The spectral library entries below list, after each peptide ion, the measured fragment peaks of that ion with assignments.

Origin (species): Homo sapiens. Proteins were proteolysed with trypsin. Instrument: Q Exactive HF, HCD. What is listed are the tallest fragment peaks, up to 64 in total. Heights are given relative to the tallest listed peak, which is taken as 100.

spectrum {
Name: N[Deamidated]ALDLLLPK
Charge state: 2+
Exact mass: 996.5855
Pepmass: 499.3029
peak_mz;I(rel);Annotation
884.504;7;
813.471;12;
811.542;30;y_7
798.416;16;
768.423;22;
767.415;8;
711.383;13;
698.448;44;y_6
665.360;7;
646.327;8;
620.348;13;
583.419;17;y_5
583.322;9;
470.333;7;y_4
455.289;13;internal LDLL
415.187;11;b_4
397.256;8;
387.272;11;
386.181;14;
367.174;7;
360.613;7;
360.157;9;
357.251;17;y_3
342.205;34;internal LDL
326.173;7;
325.208;9;
319.528;7;
300.156;8;b_3
299.703;16;
294.182;7;
254.152;14;
251.152;9;
244.167;100;y_2
229.120;31;
228.136;7;
227.177;13;
226.156;17;y_2-H2O
213.162;7;
213.089;12;
201.124;87;
199.181;18;
187.072;36;b_2
185.130;11;
183.115;8;
175.120;12;
173.130;36;
169.086;8;
161.094;10;
159.091;9;
159.077;75;a_2
157.135;21;
147.114;32;y_1
145.062;8;
142.051;8;
141.103;7;
141.067;9;
136.076;73;
130.087;14;y_1-NH3
130.066;12;
129.103;26;y_1-H2O
123.082;15;
120.081;80;
110.072;25;
101.072;11;
}
Reliability: 0.98

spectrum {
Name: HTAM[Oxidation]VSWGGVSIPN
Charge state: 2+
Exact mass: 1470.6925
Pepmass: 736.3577
peak_mz;I(rel);Annotation
1242.595;7;b_12
1225.568;4;
1224.591;6;b_12-H2O
1208.694;5;
1178.605;6;b_12-CH4SO
1160.585;4;
1130.505;4;
1129.516;6;b_11
1116.543;4;
1115.587;4;
1111.501;13;b_11-H2O
1052.585;4;
1047.489;4;
1042.482;5;b_10
1034.576;4;
1002.524;7;
943.404;4;b_9
924.549;3;
923.564;14;
888.424;6;
873.486;6;
829.372;4;b_7
727.367;3;
718.363;3;
713.422;11;
556.255;5;b_5
459.257;3;
454.228;3;
357.176;3;
322.141;10;
283.141;4;
265.119;6;
244.130;3;internal GVS
244.094;5;
237.124;16;
230.114;100;y_2
226.120;5;internal GVS-H2O
213.088;9;y_2-NH3
211.144;3;
201.124;5;
200.140;4;
199.181;5;
197.130;4;
187.108;4;
185.165;3;
183.149;4;
175.120;11;
173.129;6;
171.114;4;
169.133;3;
169.097;4;
159.113;3;
159.091;3;imm. W
157.097;3;
147.114;10;
143.118;5;
136.076;14;
133.062;5;y_1
130.087;4;
129.103;13;
120.082;14;
110.072;9;imm. H
102.056;4;
101.072;4;
}
Reliability: 0.98

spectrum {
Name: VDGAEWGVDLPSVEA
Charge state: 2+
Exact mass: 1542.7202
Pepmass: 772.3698
peak_mz;I(rel);Annotation
1344.679;7;
1243.653;7;
1208.549;7;b_12-H2O
1130.579;20;
1042.485;24;b_10
1015.530;10;
964.451;15;
929.402;25;b_9
914.496;9;
814.379;12;b_8
728.425;7;
715.304;14;b_7
708.361;6;
670.391;21;
658.271;7;b_6
640.281;6;b_6-H2O
599.380;27;
569.245;8;
559.218;8;
502.254;41;y_5
494.259;7;
472.212;12;b_5
458.202;13;
413.205;33;internal DLPS
373.138;9;internal DGAE
343.165;7;b_4
302.172;9;
299.688;11;
284.163;22;internal PSV
272.126;12;b_3
266.150;18;internal PSV-H2O
258.109;11;internal GAE
244.093;10;internal DGA
240.098;8;internal GAE-H2O
229.119;30;
219.095;13;y_2
215.140;12;
203.067;7;
201.123;36;
201.088;100;y_2-H2O
197.129;9;
187.145;15;
187.108;10;a_2
185.165;9;
185.092;14;
175.120;20;
173.129;24;
171.113;7;
169.098;7;
167.082;22;
159.092;20;imm. W
157.097;8;
155.082;10;
147.113;23;
143.118;7;
136.076;39;
130.086;11;
130.066;6;
129.103;21;
129.066;8;
120.081;48;
110.072;20;
102.056;20;imm. E
101.072;16;
}
Reliability: 0.99

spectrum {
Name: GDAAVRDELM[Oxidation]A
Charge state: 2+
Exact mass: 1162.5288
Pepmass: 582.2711
peak_mz;I(rel);Annotation
927.459;100;b_9
920.449;20;y_8
909.446;12;b_9-H2O
899.466;21;a_9
856.447;18;
849.412;26;y_7
831.408;15;y_7-H2O
814.372;87;b_8
796.367;12;b_8-H2O
786.385;17;
785.421;21;y_7-CH4SO
782.404;41;
760.365;14;
755.411;25;
750.349;22;y_6
686.347;15;y_6-CH4SO
685.338;12;b_7
678.335;10;
642.324;11;
632.364;13;
624.409;13;
598.317;11;
564.333;11;
550.274;65;precursor-CH4SO++
522.723;10;
518.312;57;
505.752;16;
464.250;33;
450.235;14;
391.707;12;
372.224;13;
315.132;18;b_4
272.172;38;
269.126;11;
261.127;11;
260.197;12;
244.094;48;b_3
237.091;57;y_2
229.120;13;
201.124;38;
197.129;23;
185.165;12;
185.093;11;
180.103;12;
175.120;38;
173.130;14;
173.093;46;y_2-CH4SO
173.057;23;b_2
171.114;15;
169.134;37;
157.134;14;
147.113;74;
145.061;21;a_2
143.119;22;
136.076;44;
130.087;37;
129.103;66;
127.051;12;
120.081;50;
115.087;12;
112.088;11;imm. R-NH3
110.072;44;
102.056;19;imm. E
101.072;24;
}
Reliability: 0.99